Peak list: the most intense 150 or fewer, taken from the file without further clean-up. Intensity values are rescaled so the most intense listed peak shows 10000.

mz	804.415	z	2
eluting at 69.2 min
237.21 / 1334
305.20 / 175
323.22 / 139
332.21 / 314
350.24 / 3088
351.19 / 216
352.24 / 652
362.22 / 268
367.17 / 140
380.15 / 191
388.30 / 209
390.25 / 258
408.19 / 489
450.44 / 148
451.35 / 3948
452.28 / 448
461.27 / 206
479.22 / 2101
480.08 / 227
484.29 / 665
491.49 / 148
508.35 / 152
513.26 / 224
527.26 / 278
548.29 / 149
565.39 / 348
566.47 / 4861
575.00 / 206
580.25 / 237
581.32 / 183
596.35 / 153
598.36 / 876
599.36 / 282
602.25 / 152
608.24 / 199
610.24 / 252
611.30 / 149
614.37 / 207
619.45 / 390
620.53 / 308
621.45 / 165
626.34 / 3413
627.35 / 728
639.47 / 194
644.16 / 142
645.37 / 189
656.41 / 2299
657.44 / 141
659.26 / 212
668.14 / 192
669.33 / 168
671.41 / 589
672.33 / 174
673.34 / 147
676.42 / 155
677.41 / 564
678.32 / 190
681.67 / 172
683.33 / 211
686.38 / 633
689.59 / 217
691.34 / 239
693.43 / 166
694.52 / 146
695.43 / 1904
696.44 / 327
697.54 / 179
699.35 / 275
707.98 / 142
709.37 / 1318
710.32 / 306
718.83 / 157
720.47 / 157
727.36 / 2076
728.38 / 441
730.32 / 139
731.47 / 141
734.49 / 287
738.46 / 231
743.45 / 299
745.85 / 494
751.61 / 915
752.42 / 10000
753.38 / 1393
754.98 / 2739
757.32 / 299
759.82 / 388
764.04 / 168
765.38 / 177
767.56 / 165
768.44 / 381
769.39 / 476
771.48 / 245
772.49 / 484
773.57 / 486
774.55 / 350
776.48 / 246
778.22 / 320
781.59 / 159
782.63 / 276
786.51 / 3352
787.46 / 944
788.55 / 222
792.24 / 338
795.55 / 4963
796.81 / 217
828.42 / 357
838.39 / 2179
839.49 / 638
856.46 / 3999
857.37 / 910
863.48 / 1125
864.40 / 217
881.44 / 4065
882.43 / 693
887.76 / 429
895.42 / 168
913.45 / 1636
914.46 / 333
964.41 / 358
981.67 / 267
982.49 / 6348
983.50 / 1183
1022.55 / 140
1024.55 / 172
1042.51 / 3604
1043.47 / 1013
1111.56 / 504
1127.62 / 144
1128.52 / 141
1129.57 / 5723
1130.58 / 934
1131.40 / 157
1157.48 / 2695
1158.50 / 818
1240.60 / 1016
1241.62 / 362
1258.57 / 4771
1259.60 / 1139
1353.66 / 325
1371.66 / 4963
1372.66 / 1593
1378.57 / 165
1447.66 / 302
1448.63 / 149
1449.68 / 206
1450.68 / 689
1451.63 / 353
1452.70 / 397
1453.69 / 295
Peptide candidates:
  VHIEFTEGEDK[+304.2071] | very strong, 99%
Chemical formula: C65[13C]7H111N15[15N]2O24
Calculated monoisotopic mass: 1606.8163 Da
Intensity explained: 76%
Observed mass: 1606.815 Da
Residues whose order the peaks leave open: none
Assigned peaks: y1 = 451.35 | y2 = 566.47 | y3 = 695.43 | y4 = 752.42 | y5 = 881.44 | y6 = 982.49 | y7 = 1129.57 | y8 = 1258.57 | y9 = 1371.66 | y9++ = 686.38 | y10++ = 754.98 | b2 = 237.21 | b3 = 350.24 | b4 = 479.22 | b5 = 626.34 | b6 = 727.36 | b7 = 856.46 | b8 = 913.45 | b9 = 1042.51 | b10 = 1157.48 | y4-H2O = 734.49 | y5-H2O = 863.48 | y6-H2O = 964.41 | y7-H2O = 1111.56 | y8-H2O = 1240.60 | y9-H2O = 1353.66 | b3-H2O = 332.21 | b4-H2O = 461.27 | b6-H2O = 709.37 | b7-H2O = 838.39 | a5 = 598.36 | a6 = 699.35 | a7 = 828.42 | precursor-H2O++ = 795.55 | b3 M+1 = 351.19 | y1 M+1 = 452.28 | b4 M+1 = 480.08 | b5 M+1 = 627.35 | y3 M+1 = 696.44 | b6-H2O M+1 = 710.32 | b6 M+1 = 728.38 | y4 M+1 = 753.38 | b7-H2O M+1 = 839.49 | b7 M+1 = 857.37 | y5 M+1 = 882.43 | b8 M+1 = 914.46 | y6 M+1 = 983.50 | b9 M+1 = 1043.47 | y7 M+1 = 1130.58 | b10 M+1 = 1158.50 | y8 M+1 = 1259.60 | y9 M+1 = 1372.66

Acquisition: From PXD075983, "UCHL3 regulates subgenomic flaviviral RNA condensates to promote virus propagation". Sample source (organism): Homo sapiens. The study asks which host proteins associate with Zika virus subgenomic flaviviral RNA (sfRNA) during infection. HEK293 cells expressing a BoxB-tagged sfRNA or a control RNA motif together with the BASU biotin ligase were infected with Zika virus or mock-infected, and biotinylated proteins were captured on streptavidin and quantified by isobaric-labelled LC-MS/MS. Recorded for this sample: strain: HEK293; material: streptavidin pulldown of cell lysate; extract: biotinylated proteins (BASU proximity labelling, streptavidin enrichment); mixed conditions: ZIKV sfRNA-BoxB or control RNA motif, Zika virus or mock infection. Enzyme: trypsin. These are CID spectra acquired on Q Exactive HF. Fragment masses are of low resolution, good to about 0.5 m/z.